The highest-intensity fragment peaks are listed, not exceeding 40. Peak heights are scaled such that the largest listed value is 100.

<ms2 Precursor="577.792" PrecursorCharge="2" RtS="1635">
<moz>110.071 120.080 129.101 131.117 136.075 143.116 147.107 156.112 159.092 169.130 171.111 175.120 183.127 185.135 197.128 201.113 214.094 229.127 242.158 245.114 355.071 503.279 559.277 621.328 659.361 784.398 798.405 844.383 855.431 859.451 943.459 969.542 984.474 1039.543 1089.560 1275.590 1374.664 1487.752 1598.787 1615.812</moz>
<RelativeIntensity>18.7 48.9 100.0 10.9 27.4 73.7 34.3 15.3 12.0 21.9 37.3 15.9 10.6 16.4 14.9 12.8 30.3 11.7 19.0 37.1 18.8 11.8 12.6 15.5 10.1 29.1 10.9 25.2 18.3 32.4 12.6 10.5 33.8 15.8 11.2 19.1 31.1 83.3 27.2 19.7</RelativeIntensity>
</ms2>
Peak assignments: y5 = 621.33; y6 +Y = 784.40; y7 +A = 855.43; y8 +E = 984.47; b2 +AV = 171.11; y1-H2O = 129.10; a2 = 143.12; immonium Y = 136.08
Suggested sequence: AVEAYTEMIK
Certainty: highly likely
Other candidates: n/a
Modifications: none; Matched intensity: 33%; Cleavages seen: 4 of 9; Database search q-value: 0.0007; Order taken from the database: A1-V2, T6-K10

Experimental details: The proteins underwent trypsin digestion.